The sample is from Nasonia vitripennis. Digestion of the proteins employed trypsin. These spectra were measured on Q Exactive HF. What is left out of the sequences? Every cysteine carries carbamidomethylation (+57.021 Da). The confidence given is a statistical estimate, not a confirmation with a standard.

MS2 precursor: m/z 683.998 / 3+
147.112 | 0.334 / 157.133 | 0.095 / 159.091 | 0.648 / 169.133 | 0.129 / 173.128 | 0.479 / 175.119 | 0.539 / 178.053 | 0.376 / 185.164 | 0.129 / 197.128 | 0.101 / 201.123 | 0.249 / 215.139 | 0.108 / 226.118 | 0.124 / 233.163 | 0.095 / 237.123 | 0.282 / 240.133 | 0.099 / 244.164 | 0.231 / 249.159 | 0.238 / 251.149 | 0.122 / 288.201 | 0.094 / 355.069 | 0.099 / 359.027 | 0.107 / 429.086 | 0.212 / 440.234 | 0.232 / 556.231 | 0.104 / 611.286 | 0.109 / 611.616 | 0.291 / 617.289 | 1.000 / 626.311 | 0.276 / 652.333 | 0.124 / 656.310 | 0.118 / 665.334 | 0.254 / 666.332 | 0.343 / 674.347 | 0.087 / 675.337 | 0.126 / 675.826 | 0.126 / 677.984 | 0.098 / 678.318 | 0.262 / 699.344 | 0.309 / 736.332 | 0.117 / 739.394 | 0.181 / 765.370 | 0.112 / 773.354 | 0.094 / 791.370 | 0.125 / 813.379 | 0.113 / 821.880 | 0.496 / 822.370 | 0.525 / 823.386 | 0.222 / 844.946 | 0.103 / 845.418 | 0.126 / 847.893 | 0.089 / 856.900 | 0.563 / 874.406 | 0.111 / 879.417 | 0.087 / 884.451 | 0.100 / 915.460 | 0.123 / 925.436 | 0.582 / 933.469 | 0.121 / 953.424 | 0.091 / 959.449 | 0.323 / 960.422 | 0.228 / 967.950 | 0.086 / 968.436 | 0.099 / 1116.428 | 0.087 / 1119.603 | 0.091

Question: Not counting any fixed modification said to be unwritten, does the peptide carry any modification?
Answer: The answer is no.

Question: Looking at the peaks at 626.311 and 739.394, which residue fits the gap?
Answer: Taking the difference yields 113.083, in agreement with leucine or isoleucine (L/I), residue mass 113.084.

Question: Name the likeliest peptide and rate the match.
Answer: TVHSVRDEEEELWHQR
Probability: 99%

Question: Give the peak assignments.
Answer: 159.091 imm W; 173.128 a2; 175.119 y1; 201.123 b2; 440.234 y3; 617.289 y14^3+; 626.311 y4; 677.984 precursor-H2O^3+; 678.318 precursor-NH3^3+; 739.394 y5; 813.379 y12^2+; 847.893 y13-H2O^2+; 856.900 y13^2+; 874.406 b14^2+; 925.436 y14^2+